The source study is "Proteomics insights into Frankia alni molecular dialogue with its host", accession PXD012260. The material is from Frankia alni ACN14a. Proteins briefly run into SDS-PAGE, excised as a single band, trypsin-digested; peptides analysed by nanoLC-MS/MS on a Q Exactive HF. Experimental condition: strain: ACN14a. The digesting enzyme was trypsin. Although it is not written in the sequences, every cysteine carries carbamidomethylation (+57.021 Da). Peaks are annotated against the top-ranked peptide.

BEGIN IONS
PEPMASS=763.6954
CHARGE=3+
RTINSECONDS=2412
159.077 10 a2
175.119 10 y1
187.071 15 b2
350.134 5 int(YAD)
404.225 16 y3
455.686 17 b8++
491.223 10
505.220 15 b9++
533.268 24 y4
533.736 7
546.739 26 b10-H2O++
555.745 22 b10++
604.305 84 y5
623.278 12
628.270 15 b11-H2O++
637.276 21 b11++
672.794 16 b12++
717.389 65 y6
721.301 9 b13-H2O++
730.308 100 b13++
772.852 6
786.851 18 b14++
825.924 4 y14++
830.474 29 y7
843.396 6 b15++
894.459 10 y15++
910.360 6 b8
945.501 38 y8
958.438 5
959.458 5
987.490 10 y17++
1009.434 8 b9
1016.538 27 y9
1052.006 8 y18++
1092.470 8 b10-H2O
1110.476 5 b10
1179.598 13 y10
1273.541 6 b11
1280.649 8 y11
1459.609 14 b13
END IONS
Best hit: GEEGEHRDVTYADLLAETQR
Confidence: 0.99
Alternative assignments: none
Precursor error: -1.1 ppm
Explained intensity: 94%
Backbone bonds with an ion: 15 of 19
Protein: Acetate--CoA ligase (acs, Q0RDF8)
Taxon: Frankia alni
Order taken from the database: G1-E2, G4-E5, R7-D8, T18-Q19